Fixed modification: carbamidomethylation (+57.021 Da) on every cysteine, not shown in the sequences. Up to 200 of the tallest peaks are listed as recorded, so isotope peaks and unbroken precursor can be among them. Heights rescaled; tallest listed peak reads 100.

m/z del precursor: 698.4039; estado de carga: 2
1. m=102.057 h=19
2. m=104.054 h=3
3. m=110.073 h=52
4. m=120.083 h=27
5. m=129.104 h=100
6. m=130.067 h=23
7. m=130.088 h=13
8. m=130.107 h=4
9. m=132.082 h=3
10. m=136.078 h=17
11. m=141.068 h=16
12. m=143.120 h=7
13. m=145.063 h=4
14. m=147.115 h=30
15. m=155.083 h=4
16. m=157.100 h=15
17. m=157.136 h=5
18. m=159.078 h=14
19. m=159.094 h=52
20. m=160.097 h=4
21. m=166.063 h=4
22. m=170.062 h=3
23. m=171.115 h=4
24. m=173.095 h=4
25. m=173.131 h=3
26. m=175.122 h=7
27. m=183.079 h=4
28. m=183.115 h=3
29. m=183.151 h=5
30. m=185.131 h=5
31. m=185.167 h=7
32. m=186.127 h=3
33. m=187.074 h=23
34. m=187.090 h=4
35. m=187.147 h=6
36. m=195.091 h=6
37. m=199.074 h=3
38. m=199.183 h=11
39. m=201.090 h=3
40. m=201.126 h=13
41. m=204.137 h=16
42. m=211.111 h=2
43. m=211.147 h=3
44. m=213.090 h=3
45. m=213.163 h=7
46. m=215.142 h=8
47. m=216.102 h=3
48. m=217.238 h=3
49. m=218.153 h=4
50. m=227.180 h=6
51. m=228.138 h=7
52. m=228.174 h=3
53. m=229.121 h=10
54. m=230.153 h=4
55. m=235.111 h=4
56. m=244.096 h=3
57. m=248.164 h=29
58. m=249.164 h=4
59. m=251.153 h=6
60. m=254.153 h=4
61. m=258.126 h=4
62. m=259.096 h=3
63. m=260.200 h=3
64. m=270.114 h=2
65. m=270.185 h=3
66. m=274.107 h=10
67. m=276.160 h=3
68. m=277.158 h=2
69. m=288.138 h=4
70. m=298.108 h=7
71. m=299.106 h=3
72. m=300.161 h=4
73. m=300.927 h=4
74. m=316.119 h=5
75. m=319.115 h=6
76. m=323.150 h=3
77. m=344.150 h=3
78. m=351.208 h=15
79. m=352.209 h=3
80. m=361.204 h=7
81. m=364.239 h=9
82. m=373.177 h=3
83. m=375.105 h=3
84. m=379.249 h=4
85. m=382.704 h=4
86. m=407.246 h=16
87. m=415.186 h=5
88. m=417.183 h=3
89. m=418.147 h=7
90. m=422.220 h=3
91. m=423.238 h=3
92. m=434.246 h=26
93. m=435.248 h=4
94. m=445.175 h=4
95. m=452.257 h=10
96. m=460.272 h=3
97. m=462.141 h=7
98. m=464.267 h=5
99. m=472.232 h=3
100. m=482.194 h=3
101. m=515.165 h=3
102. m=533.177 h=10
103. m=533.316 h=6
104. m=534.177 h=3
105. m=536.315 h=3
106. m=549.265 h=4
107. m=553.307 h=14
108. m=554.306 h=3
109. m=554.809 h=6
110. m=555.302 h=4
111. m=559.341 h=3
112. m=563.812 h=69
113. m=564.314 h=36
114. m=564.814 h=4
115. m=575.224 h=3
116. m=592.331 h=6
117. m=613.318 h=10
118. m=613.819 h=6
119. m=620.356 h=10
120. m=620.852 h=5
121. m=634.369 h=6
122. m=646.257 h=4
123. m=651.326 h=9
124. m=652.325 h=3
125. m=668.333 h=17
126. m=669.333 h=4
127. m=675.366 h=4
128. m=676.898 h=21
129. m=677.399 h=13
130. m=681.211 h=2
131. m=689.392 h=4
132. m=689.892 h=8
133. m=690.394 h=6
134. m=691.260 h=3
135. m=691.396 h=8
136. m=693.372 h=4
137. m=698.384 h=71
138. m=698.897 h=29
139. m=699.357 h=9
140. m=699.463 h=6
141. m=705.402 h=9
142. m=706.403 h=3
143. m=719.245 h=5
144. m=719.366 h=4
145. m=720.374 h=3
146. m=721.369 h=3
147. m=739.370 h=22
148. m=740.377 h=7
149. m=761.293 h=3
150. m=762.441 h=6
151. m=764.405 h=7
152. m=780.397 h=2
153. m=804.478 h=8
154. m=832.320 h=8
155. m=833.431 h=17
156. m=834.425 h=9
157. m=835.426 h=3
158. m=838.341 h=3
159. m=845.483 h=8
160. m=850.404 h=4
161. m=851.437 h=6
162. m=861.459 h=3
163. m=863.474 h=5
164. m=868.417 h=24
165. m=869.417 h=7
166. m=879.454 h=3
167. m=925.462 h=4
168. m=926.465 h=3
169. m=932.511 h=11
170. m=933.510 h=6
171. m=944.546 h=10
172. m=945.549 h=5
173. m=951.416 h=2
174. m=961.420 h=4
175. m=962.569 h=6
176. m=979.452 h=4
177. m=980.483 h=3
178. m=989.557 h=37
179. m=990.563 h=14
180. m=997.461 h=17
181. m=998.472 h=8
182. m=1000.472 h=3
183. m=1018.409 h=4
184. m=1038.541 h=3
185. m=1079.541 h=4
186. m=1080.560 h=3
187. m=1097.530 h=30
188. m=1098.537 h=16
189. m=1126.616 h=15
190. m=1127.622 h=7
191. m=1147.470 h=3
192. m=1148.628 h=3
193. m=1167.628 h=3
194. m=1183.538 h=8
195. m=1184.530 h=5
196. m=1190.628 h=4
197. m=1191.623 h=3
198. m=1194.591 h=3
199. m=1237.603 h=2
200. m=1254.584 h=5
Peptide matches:
  (+43.01)-LIHGQVATVWTK (85%)
Modifications: carbamylation on the N-terminus
Theoretical neutral mass: 1394.7670 Da
Precursor mass error: +18.8 ppm
Bond coverage: 11 of 11
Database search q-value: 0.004
Protein: Fructose-specific PTS enzymes: IIB component (levE, A0A2X0QLZ7)
Location: 12-23
Organism: Brochothrix thermosphacta
What each peak is: Imm-H 110.07, a1 129.10, y1-NH3 130.09, a1+i 130.11, int. VA-CO 143.12, y1 147.12, int. AT-H2O 155.08, b1 157.10, Imm-W 159.09, Imm-W+i 160.10, int. VA 171.12, int. AT 173.10, int. TV-CO 173.13, int. TV-H2O 183.12, int. HG 195.09, int. TV 201.13, int. QV 228.14, y2-H2O 230.15, y2 248.16, int. IH 251.15, b2 270.19, int. WT 288.14, int. HGQ 323.15, a3 379.25, b3 407.25, int. HGQV 422.22, b8-H2O^2 423.24, y3 434.25, y3+i 435.25, b4 464.27, y4 533.32, y10-H2O^2 554.81, y10-NH3^2 555.30, y10^2 563.81, y10^2+i 564.31, y10^2+2i 564.81, b5 592.33, y11^2 620.36, y11^2+i 620.85, y5 634.37, p-H2O^2 689.39, p-NH3^2 689.89, p-NH3^2+i 690.39, b6 691.40, y6 705.40, y6+i 706.40, b7 762.44, y7 804.48, b8-H2O 845.48, b9-H2O 944.55, b9-H2O+i 945.55, y9 989.56, y9+i 990.56, y10 1126.62, y10+i 1127.62, b10 1148.63

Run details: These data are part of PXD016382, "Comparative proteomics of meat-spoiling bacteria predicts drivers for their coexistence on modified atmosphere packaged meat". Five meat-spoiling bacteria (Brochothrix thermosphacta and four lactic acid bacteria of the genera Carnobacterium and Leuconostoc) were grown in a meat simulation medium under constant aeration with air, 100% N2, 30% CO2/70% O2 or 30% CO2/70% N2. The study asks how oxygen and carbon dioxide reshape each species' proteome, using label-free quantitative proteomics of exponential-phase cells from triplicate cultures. The sample: material: bacterial cells; medium: meat simulation medium; time: exponential growth phase. Cleavage enzyme: trypsin. MS instrument: Q Exactive HF-X | fragmentation: HCD.